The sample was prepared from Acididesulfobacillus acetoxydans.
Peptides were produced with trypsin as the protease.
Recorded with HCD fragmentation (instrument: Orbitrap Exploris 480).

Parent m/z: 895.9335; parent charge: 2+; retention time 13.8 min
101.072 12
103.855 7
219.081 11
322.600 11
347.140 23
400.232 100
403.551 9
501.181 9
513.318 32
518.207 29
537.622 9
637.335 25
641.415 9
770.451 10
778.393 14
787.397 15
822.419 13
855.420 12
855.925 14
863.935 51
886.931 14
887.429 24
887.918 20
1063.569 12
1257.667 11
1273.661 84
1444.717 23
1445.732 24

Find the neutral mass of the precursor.
M = (m/z − 1.00728) × 2 = 1789.852 Da.

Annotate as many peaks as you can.
y4 at 400.23; y5 at 513.32; y6 at 641.42; y7 at 770.45; y11 at 1273.66; y11(2+) at 637.34; y13 at 1444.72; y15(2+) at 822.42; b2 at 219.08; b3 at 347.14; b5 at 518.21; b5-17 at 501.18; prec-64(2+) at 863.94; prec-18(2+) at 886.93; prec-17(2+) at 887.43; imm(Q) at 101.07; y13 iso1 at 1445.73

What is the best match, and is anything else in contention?
M[Oxidation]AQGNPNEYEKLPGAR
Confidence: almost certain

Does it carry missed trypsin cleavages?
1 left uncut: after K11.

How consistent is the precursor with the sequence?
The m/z calculates to 895.9281, so the error is +6.0 ppm.